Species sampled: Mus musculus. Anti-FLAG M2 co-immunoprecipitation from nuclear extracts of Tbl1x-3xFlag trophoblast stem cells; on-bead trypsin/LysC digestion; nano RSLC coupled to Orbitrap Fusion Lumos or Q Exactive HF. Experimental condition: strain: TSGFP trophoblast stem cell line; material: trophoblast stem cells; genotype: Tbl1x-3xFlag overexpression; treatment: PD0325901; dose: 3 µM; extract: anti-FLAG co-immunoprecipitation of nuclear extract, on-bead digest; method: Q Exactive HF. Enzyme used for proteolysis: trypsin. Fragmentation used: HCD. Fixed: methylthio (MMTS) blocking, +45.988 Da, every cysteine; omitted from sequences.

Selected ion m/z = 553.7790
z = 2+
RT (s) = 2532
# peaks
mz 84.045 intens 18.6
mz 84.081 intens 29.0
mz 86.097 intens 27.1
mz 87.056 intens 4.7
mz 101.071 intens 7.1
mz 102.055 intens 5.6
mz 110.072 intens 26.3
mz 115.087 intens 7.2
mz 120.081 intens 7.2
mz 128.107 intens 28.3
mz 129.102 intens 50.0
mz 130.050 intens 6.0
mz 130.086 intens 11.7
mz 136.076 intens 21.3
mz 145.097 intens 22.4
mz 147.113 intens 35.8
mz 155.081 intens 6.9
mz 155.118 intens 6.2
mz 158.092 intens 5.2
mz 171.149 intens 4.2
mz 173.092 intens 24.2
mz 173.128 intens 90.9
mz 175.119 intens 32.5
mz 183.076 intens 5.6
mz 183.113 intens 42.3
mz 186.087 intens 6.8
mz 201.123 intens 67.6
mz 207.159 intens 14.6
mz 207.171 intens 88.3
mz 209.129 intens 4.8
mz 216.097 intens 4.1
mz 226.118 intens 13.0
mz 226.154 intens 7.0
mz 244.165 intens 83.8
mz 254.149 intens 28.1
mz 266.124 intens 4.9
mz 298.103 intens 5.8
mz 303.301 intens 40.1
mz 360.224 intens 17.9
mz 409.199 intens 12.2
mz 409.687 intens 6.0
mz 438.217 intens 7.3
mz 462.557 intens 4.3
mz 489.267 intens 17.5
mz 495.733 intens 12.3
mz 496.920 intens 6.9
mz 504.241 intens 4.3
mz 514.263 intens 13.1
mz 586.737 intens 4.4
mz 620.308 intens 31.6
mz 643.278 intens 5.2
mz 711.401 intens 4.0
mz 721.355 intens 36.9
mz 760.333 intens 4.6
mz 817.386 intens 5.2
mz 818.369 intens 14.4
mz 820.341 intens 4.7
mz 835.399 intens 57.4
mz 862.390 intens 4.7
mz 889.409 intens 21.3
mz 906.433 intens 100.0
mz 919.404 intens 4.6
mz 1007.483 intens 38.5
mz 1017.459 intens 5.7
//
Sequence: VTANTMENVK (0.99)
Mods: none
Mass error: -0.3 ppm
Backbone bonds with an ion: 8 of 9
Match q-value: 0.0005
Protein match: Splicing factor 1 (Sf1, Q64213)
Protein positions: 207-216
Order not fixed by the main ion series: N8-V9
Fragment annotation:
- imm(E-H2O), 84.045
- imm(K-NH3), 84.081
- imm(N), 87.056
- imm(E), 102.055
- y1-H2O, 129.102
- y1-NH3, 130.086
- internal TA-CO, 145.097
- y1, 147.113
- internal TA-H2O, 155.081
- internal AN-CO, 158.092
- internal TA, 173.092
- a2, 173.128
- b2-H2O, 183.113
- internal AN, 186.087
- b2, 201.123
- internal NT, 216.097
- a3, 244.165
- b3-H2O, 254.149
- y3, 360.224
- y7-H2O²⁺, 409.199
- y7-NH3²⁺, 409.687
- y4, 489.267
- y9-NH3²⁺, 495.733
- y9²⁺, 504.241
- y5, 620.308
- y6, 721.355
- y7-H2O, 817.386
- y7-NH3, 818.369
- y7, 835.399
- y8-NH3, 889.409
- y8, 906.433
- y9, 1007.483